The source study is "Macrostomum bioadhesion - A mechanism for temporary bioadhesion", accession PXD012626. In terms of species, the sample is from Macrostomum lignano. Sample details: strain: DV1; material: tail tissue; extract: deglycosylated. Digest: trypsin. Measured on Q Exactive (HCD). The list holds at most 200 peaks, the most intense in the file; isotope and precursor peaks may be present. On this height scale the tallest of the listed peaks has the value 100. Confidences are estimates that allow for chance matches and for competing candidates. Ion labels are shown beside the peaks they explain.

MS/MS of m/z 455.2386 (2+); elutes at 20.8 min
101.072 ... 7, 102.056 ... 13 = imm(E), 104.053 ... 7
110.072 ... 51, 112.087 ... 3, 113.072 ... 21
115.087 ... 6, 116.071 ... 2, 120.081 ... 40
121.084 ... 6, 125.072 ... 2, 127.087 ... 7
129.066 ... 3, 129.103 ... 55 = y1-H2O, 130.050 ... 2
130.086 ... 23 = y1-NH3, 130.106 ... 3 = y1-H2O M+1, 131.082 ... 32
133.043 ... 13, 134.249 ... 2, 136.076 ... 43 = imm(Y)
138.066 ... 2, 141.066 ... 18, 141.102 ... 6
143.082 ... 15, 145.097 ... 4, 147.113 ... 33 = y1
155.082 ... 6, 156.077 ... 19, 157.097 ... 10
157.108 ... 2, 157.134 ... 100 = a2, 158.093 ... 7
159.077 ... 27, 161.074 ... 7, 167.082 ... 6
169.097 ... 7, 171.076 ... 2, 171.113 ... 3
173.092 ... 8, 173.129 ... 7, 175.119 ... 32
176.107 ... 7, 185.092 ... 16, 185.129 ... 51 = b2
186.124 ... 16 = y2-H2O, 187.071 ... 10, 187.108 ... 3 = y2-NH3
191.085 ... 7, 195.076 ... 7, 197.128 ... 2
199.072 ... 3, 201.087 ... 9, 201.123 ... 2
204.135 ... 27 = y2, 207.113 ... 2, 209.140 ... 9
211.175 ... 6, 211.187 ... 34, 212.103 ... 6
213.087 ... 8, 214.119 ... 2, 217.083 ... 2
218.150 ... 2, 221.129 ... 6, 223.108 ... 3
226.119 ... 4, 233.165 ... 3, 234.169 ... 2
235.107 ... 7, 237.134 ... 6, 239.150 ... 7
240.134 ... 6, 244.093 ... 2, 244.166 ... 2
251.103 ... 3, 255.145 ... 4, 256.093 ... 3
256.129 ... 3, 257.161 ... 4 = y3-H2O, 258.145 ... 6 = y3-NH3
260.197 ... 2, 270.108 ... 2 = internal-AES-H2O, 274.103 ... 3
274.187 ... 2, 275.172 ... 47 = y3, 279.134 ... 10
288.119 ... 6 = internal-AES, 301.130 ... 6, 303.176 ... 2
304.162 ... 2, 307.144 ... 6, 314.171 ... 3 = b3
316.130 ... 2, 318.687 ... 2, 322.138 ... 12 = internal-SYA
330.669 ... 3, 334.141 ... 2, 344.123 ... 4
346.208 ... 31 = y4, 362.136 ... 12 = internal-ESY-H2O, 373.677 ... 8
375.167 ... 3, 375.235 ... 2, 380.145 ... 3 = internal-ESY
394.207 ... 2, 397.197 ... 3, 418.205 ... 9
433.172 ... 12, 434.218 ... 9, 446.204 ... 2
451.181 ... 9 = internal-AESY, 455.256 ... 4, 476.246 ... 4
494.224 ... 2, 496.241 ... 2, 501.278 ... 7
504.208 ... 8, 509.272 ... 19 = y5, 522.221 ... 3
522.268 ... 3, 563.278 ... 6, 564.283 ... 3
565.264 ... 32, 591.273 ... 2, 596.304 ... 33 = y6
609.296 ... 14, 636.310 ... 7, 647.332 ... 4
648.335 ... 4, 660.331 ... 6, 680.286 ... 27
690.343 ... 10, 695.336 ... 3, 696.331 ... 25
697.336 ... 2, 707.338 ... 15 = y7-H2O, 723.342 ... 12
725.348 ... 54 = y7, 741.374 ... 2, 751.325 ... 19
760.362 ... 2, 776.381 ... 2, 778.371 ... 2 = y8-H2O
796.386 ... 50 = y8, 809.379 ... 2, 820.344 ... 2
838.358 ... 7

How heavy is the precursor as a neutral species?
By the relation M = (m/z − 1.00728) × 2, M is 908.463 Da.

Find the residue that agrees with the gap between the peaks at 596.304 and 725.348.
It works out to 129.044, which fits glutamate (E) (residue mass 129.043).

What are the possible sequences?
LAESYAAGK (confidence 0.99)

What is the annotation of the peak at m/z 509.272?
Peak at m/z 509.272, assigned y5: the last 5 residues (YAAGK), charge 1+.

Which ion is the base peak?
The ion a2 gives the peak at m/z 157.134; it corresponds to the first 2 residues (LA), charge 1+, minus CO.

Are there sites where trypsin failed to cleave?
No.

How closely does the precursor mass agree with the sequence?
m/z calculated: 455.2374. Resulting error: +2.5 ppm.